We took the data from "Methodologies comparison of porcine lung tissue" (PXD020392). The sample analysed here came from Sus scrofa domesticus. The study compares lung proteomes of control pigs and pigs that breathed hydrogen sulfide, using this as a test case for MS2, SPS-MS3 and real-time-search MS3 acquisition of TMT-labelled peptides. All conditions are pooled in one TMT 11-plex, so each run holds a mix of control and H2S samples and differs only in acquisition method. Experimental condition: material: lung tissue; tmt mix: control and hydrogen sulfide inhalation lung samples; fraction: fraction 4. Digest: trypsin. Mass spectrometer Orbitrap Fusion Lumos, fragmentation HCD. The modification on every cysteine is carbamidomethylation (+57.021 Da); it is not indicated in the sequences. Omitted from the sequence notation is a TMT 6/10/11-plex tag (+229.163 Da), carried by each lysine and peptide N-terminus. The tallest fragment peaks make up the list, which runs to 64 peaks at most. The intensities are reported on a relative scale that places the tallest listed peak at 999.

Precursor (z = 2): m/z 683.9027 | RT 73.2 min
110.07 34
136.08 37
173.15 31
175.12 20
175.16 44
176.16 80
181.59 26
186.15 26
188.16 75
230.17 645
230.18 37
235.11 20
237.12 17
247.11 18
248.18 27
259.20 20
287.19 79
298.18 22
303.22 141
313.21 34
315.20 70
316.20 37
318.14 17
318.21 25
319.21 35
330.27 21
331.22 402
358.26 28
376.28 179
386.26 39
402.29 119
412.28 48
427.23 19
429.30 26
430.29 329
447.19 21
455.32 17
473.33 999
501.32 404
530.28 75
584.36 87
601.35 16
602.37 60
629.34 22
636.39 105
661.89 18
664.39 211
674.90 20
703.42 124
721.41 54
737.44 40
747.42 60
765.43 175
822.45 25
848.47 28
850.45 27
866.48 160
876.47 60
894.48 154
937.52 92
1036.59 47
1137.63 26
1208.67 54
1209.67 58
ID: TVAYTEPK
Confidence: 99%
Alternative assignments: none
PTMs: only the fixed ones | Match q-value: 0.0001 | Measured neutral mass: 1365.791 Da
Assigned peaks: 136.08: imm. Y, 230.17: tag ion, 235.11: AY internal, 303.22: a1+, 331.22: b1+, 358.26: y1-H2O+, 376.28: y1+, 402.29: a2+, 412.28: b2-H2O+, 430.29: b2+, 455.32: y2-H2O+, 473.33: y2+, 501.32: b3+, 584.36: y3-H2O+, 602.37: y3+, 636.39: a4+, 664.39: b4+, 674.90: precursor-H2O++, 703.42: y4+, 737.44: a5+, 747.42: b5-H2O+, 765.43: b5+, 848.47: y5-H2O+, 866.48: y5+, 876.47: b6-H2O+, 894.48: b6+, 937.52: y6+, 1036.59: y7+